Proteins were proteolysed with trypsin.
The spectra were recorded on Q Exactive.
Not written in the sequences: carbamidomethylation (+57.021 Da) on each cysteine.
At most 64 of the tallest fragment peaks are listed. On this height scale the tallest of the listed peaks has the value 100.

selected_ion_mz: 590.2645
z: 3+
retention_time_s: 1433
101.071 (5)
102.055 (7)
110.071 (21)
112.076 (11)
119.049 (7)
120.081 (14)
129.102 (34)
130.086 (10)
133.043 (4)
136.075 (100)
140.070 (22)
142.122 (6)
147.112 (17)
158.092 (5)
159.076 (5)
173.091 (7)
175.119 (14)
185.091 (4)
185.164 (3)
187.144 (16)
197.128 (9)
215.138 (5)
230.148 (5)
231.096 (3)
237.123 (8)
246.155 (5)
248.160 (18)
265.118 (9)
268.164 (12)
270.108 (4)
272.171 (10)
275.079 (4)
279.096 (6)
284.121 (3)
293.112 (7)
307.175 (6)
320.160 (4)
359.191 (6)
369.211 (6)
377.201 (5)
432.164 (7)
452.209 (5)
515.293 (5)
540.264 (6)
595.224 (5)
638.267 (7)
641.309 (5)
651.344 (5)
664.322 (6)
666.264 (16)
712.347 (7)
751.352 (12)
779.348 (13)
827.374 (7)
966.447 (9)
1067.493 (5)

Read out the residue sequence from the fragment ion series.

Precursor at m/z 590.2645 and 3+, hence neutral mass 1767.772 Da.

From a start of water plus a proton (19.018), the y ions read from the C-terminal end:
y1 147.112: +128.094 = K
y2 248.160: +101.048 = T
y3 377.201: +129.041 = E
y4 540.264: +163.063 = Y
y5 641.309: +101.045 = T
y6 712.347: +71.038 = A
y7 827.374: +115.027 = D
Interval from the last y ion to the full peptide (MH+): 941.40 = a gap that this step does not resolve

Reading from the N-terminal end, the b series starts at a proton (1.007):
b ion 432.164: +431.157 = a gap that this step does not resolve
b ion 595.224: +163.060 = Y
b ion 666.264: +71.040 = A
b ion 779.348: +113.084 = L/I

Joining the ladders at b 779.348 and y 827.374: 163.06 = Y

Reading, N- to C-terminus: [431.157 Da]YALYDATYETK (unresolved stretches are given as masses). Read L as L or I.

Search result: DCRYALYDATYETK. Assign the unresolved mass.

Gap 431.157 -> DC(cam)R (431.159)
The peptide's calculated mass is 1767.777 Da.

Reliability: 99%
Assignments:
imm(Y) 136.075
y(1)-H2O 129.102
y(2) 248.160
y(1) 147.112
b(5) 666.264
b(6) 779.348
a(6) 751.352
y(1)-NH3 130.086
TY internal 265.118
TY-CO internal 237.123
y(7) 827.374
a(5) 638.267
imm(E) 102.055
y(6) 712.347
b(3) 432.164
YE internal 293.112
AT internal 173.091
y(3)-H2O 359.191
YD internal 279.096
y(4) 540.264
b(4) 595.224
y(5) 641.309
y(2)-H2O 230.148
y(3) 377.201
imm(C(cam)) 133.043
ET internal 231.096